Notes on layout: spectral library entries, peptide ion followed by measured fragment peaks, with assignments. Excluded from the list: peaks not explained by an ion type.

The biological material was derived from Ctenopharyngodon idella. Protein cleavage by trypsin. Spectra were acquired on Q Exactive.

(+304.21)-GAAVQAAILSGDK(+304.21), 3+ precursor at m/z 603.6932
101.071=209 = immonium Q
305.209=296 = cleaved tag
362.229=109 = b1
433.268=224 = b2
451.316=630 = y1
504.305=1000 = b3
623.364=454 = y3
710.395=556 = y4
731.434=451 = b5
802.465=328 = b6
823.472=229 = y5
873.509=896 = b7
986.593=108 = b8
Assignment confidence: firm

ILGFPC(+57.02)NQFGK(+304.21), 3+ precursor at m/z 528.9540
101.071=112 = immonium Q
133.043=134 = immonium C(cam)
199.180=756 = a2
227.176=349 = b2
284.196=373 = b3
305.208=163 = cleaved tag
318.181=102 = internal-LGF
372.133=238 = internal-PC(+57.02)N
403.137=50 = internal-C(+57.02)NQ
431.265=98 = b4
451.312=411 = y1
508.336=1000 = y2
569.279=37 = y7-NH3^2+
577.792=41 = y7^2+
655.401=378 = y3
766.430=61 = y4-NH3
897.496=59 = y5
Assignment confidence: firm

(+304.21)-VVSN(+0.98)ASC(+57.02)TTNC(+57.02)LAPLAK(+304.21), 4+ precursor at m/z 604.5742
133.043=318 = immonium C(cam)
282.180=75 = internal-LAP
305.208=392 = cleaved tag
345.158=35 = internal-C(+57.02)LA
366.748=262 = y4^2+
376.282=94 = a1
388.163=42 = internal-NC(+57.02)L
404.275=1000 = b1
451.313=992 = y1
477.175=42 = internal-C(+57.02)TTN
503.345=437 = b2
522.349=651 = y2
572.362=45 = b3-H2O
590.374=106 = b3
635.434=186 = y3
705.405=502 = b4
732.484=676 = y4
776.441=200 = b5
803.515=112 = y5
845.458=106 = b6-H2O
863.472=121 = b6
Assignment confidence: firm

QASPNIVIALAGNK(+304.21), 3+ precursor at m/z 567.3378
101.071=89 = a1
157.133=355 = internal-IA-CO
172.108=59 = a2
183.076=57 = b2-NH3
185.129=324 = internal-IA
200.102=95 = b2
212.102=618 = internal-PN
213.160=101 = internal-IV
305.209=243 = cleaved tag
325.186=358 = internal-PNI
424.255=187 = internal-PNIV
451.316=611 = y1
481.208=102 = b5-NH3
498.231=309 = b5
565.360=91 = y2
583.322=92 = a6
593.305=335 = b6-H2O
594.293=587 = b6-NH3
611.316=693 = b6
622.377=1000 = y3
692.373=299 = b7-H2O
693.422=641 = y4
710.382=656 = b7
806.488=223 = y5
876.499=78 = b9-H2O
877.532=76 = y6
Assignment confidence: firm

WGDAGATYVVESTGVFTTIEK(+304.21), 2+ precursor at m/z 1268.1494
136.076=157 = immonium Y
159.092=544 = immonium W
244.091=120 = internal-GDA
305.208=77 = cleaved tag
359.135=506 = b3
451.316=1000 = y1
558.231=89 = b6
580.356=492 = y2
641.264=301 = b7-H2O
693.440=326 = y3
794.486=305 = y4
804.322=107 = b8-H2O
822.342=140 = b8
895.532=252 = y5
921.406=107 = b9
1042.609=655 = y6
1198.686=301 = y8
1386.761=127 = y10
1515.814=121 = y11
1614.872=290 = y12
Assignment confidence: firm

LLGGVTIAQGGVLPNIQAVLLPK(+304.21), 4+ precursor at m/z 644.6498
101.071=83 = immonium Q
199.180=251 = a2
214.119=68 = internal-GGV
227.175=111 = b2
228.134=39 = internal-LGG
274.686=337 = y2^2+
284.197=24 = b3
299.170=56 = internal-QAV
313.187=44 = internal-IAQ
315.165=32 = internal-GGVT
325.186=209 = internal-LPN
327.201=74 = internal-LGGV
341.218=24 = b4
367.232=25 = internal-GVLP
424.254=43 = internal-VLPN
440.289=62 = b5
451.312=319 = y1
453.243=160 = internal-PNIQ
523.323=77 = b6-H2O
524.277=127 = internal-PNIQA
530.355=26 = y2-H2O
541.333=62 = b6
548.365=1000 = y2
623.349=90 = internal-PNIQAV
636.406=50 = b7-H2O
654.417=50 = b7
661.448=86 = y3
707.439=25 = b8-H2O
725.456=22 = b8
774.531=70 = y4
873.603=25 = y5
944.638=24 = y6
949.541=22 = b11-H2O
967.557=30 = b11
1049.599=24 = b12-NH3
1066.623=35 = b12
1179.706=23 = b13
Assignment confidence: firm